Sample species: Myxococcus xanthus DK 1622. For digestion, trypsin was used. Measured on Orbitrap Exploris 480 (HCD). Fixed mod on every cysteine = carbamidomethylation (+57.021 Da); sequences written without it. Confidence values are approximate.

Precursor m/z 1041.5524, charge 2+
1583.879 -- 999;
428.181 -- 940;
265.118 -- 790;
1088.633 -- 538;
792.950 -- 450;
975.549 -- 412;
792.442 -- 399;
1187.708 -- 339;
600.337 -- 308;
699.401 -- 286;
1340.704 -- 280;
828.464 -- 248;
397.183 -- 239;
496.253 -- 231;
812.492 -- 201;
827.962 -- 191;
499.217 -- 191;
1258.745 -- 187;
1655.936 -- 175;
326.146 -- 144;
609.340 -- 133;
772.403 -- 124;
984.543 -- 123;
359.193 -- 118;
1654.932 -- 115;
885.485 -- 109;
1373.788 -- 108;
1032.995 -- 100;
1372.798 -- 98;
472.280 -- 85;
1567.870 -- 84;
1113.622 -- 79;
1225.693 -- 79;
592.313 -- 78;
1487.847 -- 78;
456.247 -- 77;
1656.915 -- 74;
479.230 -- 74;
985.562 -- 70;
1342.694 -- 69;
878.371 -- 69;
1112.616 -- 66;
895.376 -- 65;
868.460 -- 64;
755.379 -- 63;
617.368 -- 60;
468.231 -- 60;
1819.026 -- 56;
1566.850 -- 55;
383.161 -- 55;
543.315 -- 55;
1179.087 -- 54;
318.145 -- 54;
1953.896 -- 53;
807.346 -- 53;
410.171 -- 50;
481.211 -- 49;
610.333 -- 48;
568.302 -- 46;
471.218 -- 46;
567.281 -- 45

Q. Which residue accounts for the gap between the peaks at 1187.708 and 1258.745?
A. That is a gap of 71.037, so it matches alanine (A) (residue mass 71.037).

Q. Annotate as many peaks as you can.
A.
359.193 → y3
472.280 → y4
543.315 → y5
600.337 → y6
699.401 → y7
812.492 → y8
975.549 → y9
1088.633 → y10
1187.708 → y11
1258.745 → y12
1372.798 → y13
1583.879 → y15
792.442 → y15(2+)
1654.932 → y16
827.962 → y16(2+)
265.118 → b2
428.181 → b3
499.217 → b4
1566.850 → y15-NH3
410.171 → b3-H2O
481.211 → b4-H2O
878.371 → b8-NH3
326.146 → PNN internal
397.183 → APNN internal
496.253 → PNNAV internal
609.340 → PNNAVL internal
792.950 → y15(2+) iso1
828.464 → y16(2+) iso1
1655.936 → y16 iso1

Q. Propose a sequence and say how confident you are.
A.
#1 TYYAPNNAVLYIVGAIDPK (confidence 99%)

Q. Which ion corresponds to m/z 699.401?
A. mz=699.401; ion=y7; description=the last 7 residues (VGAIDPK), charge 1+

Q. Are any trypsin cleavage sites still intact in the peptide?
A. Missed sites: 0.